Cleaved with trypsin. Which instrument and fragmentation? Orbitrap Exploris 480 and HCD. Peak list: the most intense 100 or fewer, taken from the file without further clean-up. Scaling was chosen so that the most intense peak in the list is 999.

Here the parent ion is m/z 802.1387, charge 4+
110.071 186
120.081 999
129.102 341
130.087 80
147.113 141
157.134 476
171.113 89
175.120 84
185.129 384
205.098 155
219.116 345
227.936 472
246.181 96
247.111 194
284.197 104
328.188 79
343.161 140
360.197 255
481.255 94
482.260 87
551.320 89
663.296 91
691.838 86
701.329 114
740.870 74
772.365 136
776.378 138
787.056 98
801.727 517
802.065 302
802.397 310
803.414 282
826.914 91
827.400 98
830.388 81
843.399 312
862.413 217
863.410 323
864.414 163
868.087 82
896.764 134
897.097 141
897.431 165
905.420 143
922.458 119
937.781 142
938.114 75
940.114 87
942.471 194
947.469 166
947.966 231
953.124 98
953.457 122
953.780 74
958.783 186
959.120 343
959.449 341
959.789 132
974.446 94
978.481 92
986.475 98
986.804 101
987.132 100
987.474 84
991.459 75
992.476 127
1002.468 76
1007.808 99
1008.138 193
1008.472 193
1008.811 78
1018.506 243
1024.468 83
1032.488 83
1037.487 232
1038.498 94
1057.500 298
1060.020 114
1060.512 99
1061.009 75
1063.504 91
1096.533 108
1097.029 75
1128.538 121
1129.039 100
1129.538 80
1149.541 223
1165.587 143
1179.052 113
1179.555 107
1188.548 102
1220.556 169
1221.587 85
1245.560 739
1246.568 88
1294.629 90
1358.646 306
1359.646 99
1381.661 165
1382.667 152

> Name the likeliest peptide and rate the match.
LAFGESLMTHAM[Oxidation]TFTAVSEKDNQEGTFVK
Confidence: 95%
Competing matches: LAFGESLM[Oxidation]THAMTFTAVSEKDNQEGTFVK (5%)

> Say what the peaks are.
147.113 y1+, 246.181 y2+, 551.320 y5+, 922.458 y8+, 1037.487 y9+, 1165.587 y10+, 1294.629 y11+, 1381.661 y12+, 740.870 y13++, 776.378 y14++, 826.914 y15++, 1024.468 y18++, 1060.020 y19++, 1128.538 y20++, 1179.052 y21++, 896.764 y24+++, 958.783 y26+++, 1007.808 y27+++, 185.129 b2+, 863.410 b16++, 129.102 y1-H2O+, 130.087 y1-NH3+, 905.420 y8-NH3+, 942.471 y17-NH3++, 1096.533 y20-CH4SO++, 157.134 a2+, 110.071 immonium H, 120.081 immonium F, 897.097 y24+++ 13C, 897.431 y24+++ 13C2, 959.120 y26+++ 13C, 959.449 y26+++ 13C2, 959.789 y26+++ 13C3, 1008.138 y27+++ 13C, 1008.472 y27+++ 13C2, 1008.811 y27+++ 13C3, 1038.498 y9+ 13C, 1097.029 y20-CH4SO++ 13C, 1129.039 y20++ 13C, 1129.538 y20++ 13C2, 1179.555 y21++ 13C, 1382.667 y12+ 13C
Likely also present: M[Oxidation]VIGMDVAASEFYR (2+), giving 175.120 y1+, 247.111 b2+, 360.197 b3+, 701.329 y5+, 772.365 y6+, 843.399 y7+, 991.459 b10+, 1057.500 y9+, 1245.560 y11+, 1358.646 y12+